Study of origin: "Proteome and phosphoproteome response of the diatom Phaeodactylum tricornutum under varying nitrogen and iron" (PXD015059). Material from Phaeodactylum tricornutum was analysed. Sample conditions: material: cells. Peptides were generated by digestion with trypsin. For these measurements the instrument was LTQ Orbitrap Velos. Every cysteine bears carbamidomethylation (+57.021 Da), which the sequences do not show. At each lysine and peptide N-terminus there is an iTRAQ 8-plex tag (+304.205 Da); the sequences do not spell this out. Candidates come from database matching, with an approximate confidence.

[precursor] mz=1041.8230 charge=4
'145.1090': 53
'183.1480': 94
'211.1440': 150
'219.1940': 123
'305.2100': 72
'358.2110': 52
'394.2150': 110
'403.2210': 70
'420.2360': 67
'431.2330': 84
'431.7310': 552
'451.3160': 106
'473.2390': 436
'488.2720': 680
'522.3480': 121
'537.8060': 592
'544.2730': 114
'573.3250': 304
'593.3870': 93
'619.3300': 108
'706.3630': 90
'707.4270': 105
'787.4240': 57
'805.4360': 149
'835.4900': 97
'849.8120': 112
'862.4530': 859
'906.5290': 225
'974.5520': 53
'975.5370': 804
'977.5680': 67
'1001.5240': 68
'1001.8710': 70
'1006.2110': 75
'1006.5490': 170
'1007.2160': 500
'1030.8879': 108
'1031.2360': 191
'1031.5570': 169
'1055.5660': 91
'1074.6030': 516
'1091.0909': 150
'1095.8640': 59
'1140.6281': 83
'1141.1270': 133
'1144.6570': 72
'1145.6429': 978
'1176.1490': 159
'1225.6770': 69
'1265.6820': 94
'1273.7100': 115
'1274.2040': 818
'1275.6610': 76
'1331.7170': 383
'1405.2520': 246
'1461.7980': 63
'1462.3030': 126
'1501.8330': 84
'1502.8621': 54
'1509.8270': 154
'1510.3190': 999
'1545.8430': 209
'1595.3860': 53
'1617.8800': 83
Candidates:
  N(+0.98)GAASVGLVAPLFDPVAVANKDWDQIAQNAAK [98%]
Mods: deamidation on N1 | Calculated mass: 4163.2783 Da | Precursor error: -3.7 ppm | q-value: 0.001 | Protein: 2-dehydro-3-deoxy-phosphogluconate aldolase (PTTT1_LOCUS46419, A0A8J9XBQ2) | Protein positions: 208-239 | Order not shown by the fragments: G2-A4, N20-I26
Interpreted peaks:
  183.15 int(PL-CO)
  211.14 int(PL)
  305.21 intact tag
  358.21 int(PLF)
  420.24 b1
  451.32 y1
  473.24 int(PLFD)
  522.35 y2
  593.39 y3
  619.33 b4
  706.36 b5
  707.43 y4
  787.42 b6-H2O
  805.44 b6
  835.49 y5
  849.81 y18^3
  862.45 b7
  906.53 y6
  975.54 b8
  1007.22 y22^3
  1030.89 y23^3
  1055.57 y13^2
  1074.60 b9
  1091.09 y14^2
  1140.63 y15^2
  1141.13 y15^2+i
  1145.64 b10
  1176.15 y16^2
  1225.68 y17^2
  1265.68 y18-NH3^2
  1274.20 y18^2
  1331.72 y19^2
  1405.25 y20^2
  1461.80 y21^2
  1462.30 y21^2+i
  1502.86 b13
  1510.32 y22^2
  1545.84 y23^2
  1595.39 y24^2
  1617.88 b14